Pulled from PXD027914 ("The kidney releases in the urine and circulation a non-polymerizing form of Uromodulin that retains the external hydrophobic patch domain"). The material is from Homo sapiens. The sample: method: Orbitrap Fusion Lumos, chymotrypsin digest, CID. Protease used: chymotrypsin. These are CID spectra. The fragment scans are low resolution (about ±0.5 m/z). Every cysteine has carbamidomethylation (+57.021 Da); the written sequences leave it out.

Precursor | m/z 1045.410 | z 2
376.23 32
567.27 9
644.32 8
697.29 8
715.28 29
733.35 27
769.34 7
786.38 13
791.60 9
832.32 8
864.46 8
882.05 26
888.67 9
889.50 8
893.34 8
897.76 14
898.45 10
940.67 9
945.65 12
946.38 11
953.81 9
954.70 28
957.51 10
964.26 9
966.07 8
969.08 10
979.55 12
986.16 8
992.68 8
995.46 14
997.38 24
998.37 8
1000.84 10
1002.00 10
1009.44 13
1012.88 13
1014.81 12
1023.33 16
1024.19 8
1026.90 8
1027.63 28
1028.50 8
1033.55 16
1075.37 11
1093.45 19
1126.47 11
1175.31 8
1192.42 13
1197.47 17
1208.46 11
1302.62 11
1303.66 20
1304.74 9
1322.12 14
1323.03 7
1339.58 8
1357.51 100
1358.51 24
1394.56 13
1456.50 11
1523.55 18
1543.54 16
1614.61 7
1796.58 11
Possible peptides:
  SAMGEASVCAEDWESGEQF (confidence 0.99)
PTMs: only the fixed ones
Formula: C86H124N22O35S2
Calculated monoisotopic mass: 2088.8041 Da
Intensity explained: 45%
Bond coverage: 11 of 18
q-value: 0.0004
Measured neutral mass: 2088.805 Da
Order not fixed by the main ion series: S1-E5, S15-E17, Q18-F19
Fragment assignments: [(567.27, "y5"), (997.38, "y8 +DWE"), (1126.47, "y9 +E"), (1197.47, "y10 +A"), (1357.51, "y11 +C"), (1456.50, "y12 +V"), (1543.54, "y13 +S"), (1614.61, "y14 +A"), (733.35, "b8"), (893.34, "b9 +C"), (964.26, "b10 +A"), (1093.45, "b11 +E"), (1208.46, "b12 +D"), (1394.56, "b13 +W"), (1523.55, "b14 +E"), (1796.58, "b17 +SGE"), (864.46, "y7-H2O"), (1339.58, "y11-H2O"), (715.28, "b8-H2O"), (946.38, "b10-H2O"), (1075.37, "b11-H2O"), (998.37, "y8 M+1"), (1358.51, "y11 M+1")]